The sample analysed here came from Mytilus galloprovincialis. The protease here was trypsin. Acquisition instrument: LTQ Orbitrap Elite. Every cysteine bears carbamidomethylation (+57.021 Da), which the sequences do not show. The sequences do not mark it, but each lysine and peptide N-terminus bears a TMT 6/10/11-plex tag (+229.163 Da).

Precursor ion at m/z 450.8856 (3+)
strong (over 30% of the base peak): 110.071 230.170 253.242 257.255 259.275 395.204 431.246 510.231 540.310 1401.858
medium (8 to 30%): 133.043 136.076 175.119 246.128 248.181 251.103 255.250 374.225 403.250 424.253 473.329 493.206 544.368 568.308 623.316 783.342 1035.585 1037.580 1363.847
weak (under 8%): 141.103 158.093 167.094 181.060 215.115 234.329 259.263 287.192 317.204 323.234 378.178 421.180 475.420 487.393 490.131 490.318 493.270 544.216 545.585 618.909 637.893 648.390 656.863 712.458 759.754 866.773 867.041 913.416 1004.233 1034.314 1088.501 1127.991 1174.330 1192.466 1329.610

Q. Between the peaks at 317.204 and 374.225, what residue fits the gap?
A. The interval measures 57.021 and matches glycine (G), residue mass 57.021.

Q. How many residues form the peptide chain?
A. It contains 10 residues.

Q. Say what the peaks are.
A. 110.071 (Imm-H), 133.043 (Imm-C(cam)), 136.076 (Imm-Y), 158.093 (y1-17), 175.119 (y1), 215.115 (y2-17), 230.170 (tag ion), 317.204 (b1), 374.225 (b2), 378.178 (y3-17), 395.204 (y3), 403.250 (a3), 431.246 (b3), 493.206 (y4-17), 510.231 (y4), 540.310 (a4), 568.308 (b4), 623.316 (y5), 783.342 (y6)

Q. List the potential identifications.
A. SGGHCIN(deam)YGR
P(correct): 0.99

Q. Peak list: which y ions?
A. y1, y3, y4, y5 and y6.

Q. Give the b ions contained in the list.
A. b1, b2, b3 and b4.

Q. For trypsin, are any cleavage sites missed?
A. There are none.